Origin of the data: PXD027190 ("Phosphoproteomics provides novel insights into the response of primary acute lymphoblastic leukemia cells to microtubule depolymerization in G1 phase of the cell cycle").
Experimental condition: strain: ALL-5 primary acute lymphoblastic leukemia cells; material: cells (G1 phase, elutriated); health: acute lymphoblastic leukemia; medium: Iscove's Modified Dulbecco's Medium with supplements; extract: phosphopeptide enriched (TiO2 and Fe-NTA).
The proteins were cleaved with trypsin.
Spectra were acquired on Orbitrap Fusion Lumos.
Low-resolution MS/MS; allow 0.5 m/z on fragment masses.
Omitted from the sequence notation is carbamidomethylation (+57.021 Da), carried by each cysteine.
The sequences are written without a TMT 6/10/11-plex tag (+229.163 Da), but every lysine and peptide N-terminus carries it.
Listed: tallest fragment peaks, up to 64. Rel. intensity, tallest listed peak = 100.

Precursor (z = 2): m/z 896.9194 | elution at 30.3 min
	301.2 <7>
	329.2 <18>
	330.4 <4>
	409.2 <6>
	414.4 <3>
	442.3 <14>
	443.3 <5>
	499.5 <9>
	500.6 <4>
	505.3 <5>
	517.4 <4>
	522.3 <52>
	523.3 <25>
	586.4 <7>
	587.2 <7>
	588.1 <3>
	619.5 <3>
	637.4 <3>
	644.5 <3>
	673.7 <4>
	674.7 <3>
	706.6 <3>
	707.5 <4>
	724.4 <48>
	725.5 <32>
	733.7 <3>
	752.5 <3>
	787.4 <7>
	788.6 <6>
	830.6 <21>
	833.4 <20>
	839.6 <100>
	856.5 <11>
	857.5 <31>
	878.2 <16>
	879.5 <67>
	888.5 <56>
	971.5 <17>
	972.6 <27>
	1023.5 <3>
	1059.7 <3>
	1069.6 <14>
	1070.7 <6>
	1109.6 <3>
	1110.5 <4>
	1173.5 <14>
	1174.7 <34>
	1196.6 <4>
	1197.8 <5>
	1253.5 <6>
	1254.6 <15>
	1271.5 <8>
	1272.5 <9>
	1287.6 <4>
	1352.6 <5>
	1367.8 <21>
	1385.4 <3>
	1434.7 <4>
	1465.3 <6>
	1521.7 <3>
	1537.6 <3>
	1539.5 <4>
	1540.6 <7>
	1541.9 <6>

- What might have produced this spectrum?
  {"VLGSSNS[Phospho]DSDLFSR": "85%", "VLGSS[Phospho]NSDSDLFSR": "10%"}
Localization is not certain.

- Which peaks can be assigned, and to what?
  {"301.2": "a1", "329.2": "b1", "409.2": "y3", "414.4": "a2", "442.3": "b2", "443.3": "b2 M+1", "499.5": "b3", "500.6": "b3 M+1", "505.3": "y4-NH3", "522.3": "y4", "586.4": "b4", "619.5": "y5-H2O", "637.4": "y5", "673.7": "b5", "707.5": "y6-NH3", "724.4": "y6", "787.4": "b6", "839.6": "y7", "856.5": "b7-H3PO4", "971.5": "b8-H3PO4", "1069.6": "b8", "1070.7": "b8 M+1", "1109.6": "y10-H3PO4", "1173.5": "b10-H3PO4", "1196.6": "y11-H3PO4", "1254.6": "b10-NH3", "1271.5": "b10", "1367.8": "b11-NH3"}

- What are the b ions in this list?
  b1, b2, b3, b4, b5, b6, b8 and b10.

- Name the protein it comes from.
  Tau-tubulin kinase 2 (TTBK2, Q6IQ55), residues 1097 to 1110.